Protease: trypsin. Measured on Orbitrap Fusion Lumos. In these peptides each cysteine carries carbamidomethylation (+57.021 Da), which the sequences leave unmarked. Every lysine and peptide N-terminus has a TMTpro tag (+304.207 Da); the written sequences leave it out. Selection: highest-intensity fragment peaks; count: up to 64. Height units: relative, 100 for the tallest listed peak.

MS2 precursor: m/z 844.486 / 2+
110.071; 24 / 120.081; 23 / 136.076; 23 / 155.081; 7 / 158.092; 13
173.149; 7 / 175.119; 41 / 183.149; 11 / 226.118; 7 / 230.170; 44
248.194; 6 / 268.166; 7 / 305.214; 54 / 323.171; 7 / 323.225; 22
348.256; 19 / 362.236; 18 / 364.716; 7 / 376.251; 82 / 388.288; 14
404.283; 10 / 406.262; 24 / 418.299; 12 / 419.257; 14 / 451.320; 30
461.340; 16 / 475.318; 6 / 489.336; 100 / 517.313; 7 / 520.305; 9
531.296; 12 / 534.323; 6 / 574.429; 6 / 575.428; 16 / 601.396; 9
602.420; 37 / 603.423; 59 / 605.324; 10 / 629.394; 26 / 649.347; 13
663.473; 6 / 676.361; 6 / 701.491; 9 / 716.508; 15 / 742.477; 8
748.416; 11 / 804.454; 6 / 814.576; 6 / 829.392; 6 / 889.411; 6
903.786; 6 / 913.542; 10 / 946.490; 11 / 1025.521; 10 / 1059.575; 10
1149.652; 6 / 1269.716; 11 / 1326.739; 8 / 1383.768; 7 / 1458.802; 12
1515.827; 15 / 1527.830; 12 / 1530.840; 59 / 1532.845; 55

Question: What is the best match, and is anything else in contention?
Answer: GGPILGNVTISAER 99%

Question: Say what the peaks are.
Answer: 305.214 = cleaved tag, 175.119 = y1+, 629.394 = b4+, 362.236 = b1+, 419.257 = b2+, 158.092 = y1-NH3+, 946.490 = y9+, 1269.716 = y12+, 913.542 = b7+, 1059.575 = y10+, 601.396 = a4+, 742.477 = b5+, 1326.739 = y13+, 676.361 = y6+

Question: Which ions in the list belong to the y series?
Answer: y1, y6, y9, y10, y12 and y13.

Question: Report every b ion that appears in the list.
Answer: b1, b2, b4, b5 and b7.

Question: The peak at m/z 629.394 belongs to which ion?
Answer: m/z 629.394, ion b4+, the first 4 residues (GGPI), charge 1+.

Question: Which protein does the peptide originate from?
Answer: Mitotic-spindle organizing protein 2 (Mzt2, Q9CQ25), residues 112 to 125.